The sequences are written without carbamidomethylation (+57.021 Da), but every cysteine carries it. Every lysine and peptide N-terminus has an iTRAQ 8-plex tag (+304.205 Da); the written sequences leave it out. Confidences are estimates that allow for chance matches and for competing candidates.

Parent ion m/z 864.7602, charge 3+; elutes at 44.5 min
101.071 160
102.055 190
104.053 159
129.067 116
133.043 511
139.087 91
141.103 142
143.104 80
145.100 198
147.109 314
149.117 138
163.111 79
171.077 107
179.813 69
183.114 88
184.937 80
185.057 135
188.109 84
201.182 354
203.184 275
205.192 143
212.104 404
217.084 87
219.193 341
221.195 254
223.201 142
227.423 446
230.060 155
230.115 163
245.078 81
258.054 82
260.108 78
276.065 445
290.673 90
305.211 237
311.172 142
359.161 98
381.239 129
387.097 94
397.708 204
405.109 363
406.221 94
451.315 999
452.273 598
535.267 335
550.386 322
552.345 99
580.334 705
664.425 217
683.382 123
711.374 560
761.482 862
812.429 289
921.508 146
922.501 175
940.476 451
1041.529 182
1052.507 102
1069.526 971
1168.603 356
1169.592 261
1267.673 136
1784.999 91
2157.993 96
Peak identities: y1+ = 451.315; b6+ = 1069.526; y4+ = 761.482; b2+ = 580.334; b1+ = 452.273; b3+ = 711.374; imm C(cam) = 133.043; b5+ = 940.476; CD internal = 276.065; b7+ = 1168.603; y2+ = 550.386; b4+ = 812.429; whole tag = 305.211; y3+ = 664.425; imm E = 102.055; a6+ = 1041.529; TQ internal = 230.115; imm Q = 101.071; imm M = 104.053; y5+ = 921.508; PNV internal = 311.172; b8+ = 1267.673; y4++ = 381.239; a3+ = 683.382; b6-NH3+ = 1052.507; a2+ = 552.345; DE internal = 245.078
Peptide: FQMTQEVVCDECPNVK
Match confidence: very high, 99%
Runners-up: none
Modified residues: only the fixed ones; Monoisotopic mass: 2591.2643 Da; Share of listed intensity explained: 59%; Backbone bonds with an ion: 13 of 15; Order taken from the database: C9-E11

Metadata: Sampled organism(s): Capra hircus. The peptides come from proteins digested with trypsin. Data acquired on Q Exactive HF.